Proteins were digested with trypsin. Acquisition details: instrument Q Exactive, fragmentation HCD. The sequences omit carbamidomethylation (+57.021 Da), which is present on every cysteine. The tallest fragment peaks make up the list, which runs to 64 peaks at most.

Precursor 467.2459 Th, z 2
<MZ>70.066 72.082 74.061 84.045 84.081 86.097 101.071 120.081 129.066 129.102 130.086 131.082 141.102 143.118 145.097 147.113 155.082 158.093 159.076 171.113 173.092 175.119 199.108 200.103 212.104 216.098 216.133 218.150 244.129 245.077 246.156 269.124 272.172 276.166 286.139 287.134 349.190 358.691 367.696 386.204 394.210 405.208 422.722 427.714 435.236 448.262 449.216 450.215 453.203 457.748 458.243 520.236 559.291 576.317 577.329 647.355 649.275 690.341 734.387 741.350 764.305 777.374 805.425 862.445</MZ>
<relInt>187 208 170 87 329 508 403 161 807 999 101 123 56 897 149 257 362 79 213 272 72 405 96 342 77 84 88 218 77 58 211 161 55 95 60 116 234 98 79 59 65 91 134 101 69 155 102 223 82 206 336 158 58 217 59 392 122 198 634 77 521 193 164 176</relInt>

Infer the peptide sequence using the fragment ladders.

The precursor has m/z 467.2459 and charge 2+, which gives a neutral mass of 932.477 Da.

y series, read from the C-terminus, beginning at water plus a proton (19.018):
y1 147.113: +128.095 = K
y2 218.150: +71.037 = A
y3 349.190: +131.040 = M
y4 448.262: +99.072 = V
y5 576.317: +128.055 = Q
y6 647.355: +71.038 = A
y7 734.387: +87.032 = S
y8 805.425: +71.038 = A
y9 862.445: +57.020 = G
Remaining mass between the last y ion and MH+: 71.04 = A

From a start of one proton (1.007), the b ions read from the N-terminal end:
b ion 129.066: +128.059 = possibly Q, or A + G
b ion 200.103: +71.037 = A
b ion 287.134: +87.031 = S

Matched to AGASAQVMAK, 932.475 Da calc.

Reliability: 99%
Fragment matches: immonium V at 72.082 | immonium Q-NH3 at 84.045 | immonium K-NH3 at 84.081 | a2 at 101.071 | b2 at 129.066 | y1-H2O at 129.102 | y1-NH3 at 130.086 | y1 at 147.113 | b3 at 200.103 | internal GAS at 216.098 | y2 at 218.150 | b4-H2O at 269.124 | b4 at 287.134 | y3 at 349.190 | y7-H2O++ at 358.691 | y7++ at 367.696 | internal SAQV at 386.204 | y8-H2O++ at 394.210 | y9-H2O++ at 422.722 | y4 at 448.262 | precursor-H2O++ at 458.243 | y5-NH3 at 559.291 | y5 at 576.317 | y6 at 647.355 | y7 at 734.387 | y8 at 805.425 | y9 at 862.445